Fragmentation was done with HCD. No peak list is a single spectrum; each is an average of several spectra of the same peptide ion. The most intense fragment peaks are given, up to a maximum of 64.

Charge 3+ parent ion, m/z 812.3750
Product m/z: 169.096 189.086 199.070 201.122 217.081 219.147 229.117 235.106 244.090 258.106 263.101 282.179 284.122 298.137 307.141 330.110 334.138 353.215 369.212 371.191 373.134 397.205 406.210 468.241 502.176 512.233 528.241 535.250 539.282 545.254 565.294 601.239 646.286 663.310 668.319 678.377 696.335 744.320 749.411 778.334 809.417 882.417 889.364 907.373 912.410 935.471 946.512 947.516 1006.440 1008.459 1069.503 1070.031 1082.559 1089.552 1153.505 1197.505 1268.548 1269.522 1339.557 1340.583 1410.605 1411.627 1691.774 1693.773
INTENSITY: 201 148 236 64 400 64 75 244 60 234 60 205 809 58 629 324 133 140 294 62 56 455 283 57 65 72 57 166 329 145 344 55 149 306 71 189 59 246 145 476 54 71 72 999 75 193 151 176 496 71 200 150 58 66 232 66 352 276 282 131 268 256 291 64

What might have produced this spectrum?
DTMPADLPAIAADFVEDQEVC[+57.0215]K (almost certain, 99%)

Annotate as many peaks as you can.
169.096 internal-PA, 189.086 a2, 199.070 b2-H2O, 201.122 internal-DL-CO, 217.081 b2, 229.117 internal-DL, 235.106 internal-DF-CO, 244.090 internal-DQ, 258.106 internal-QE, 263.101 internal-DF, 282.179 internal-LPA, 284.122 internal-PAD, 307.141 y2, 330.110 b3-H2O, 334.138 internal-ADF, 353.215 internal-PAIA, 371.191 internal-IAAD, 373.134 internal-EDQ, 397.205 internal-PADL, 406.210 y3, 502.176 internal-EDQE, 535.250 y4, 539.282 internal-PAIAAD, 565.294 internal-PADLPA, 646.286 y5-NH3, 663.310 y5, 744.320 b7, 778.334 y6, 889.364 y7-H2O, 907.373 y7, 912.410 b9, 1006.440 y8, 1153.505 y9, 1268.548 y10, 1339.557 y11, 1410.605 y12, 1411.627 b14-H2O, 1691.774 y15

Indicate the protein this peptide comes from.
Albumin (Alb, P07724), residues 320 to 341.

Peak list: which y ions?
y2, y3, y4, y5, y6, y7, y8, y9, y10, y11, y12 and y15.

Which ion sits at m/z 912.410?
The ion at m/z 912.410 is b9, corresponding to the first 9 residues (DTMPADLPA), charge 1+.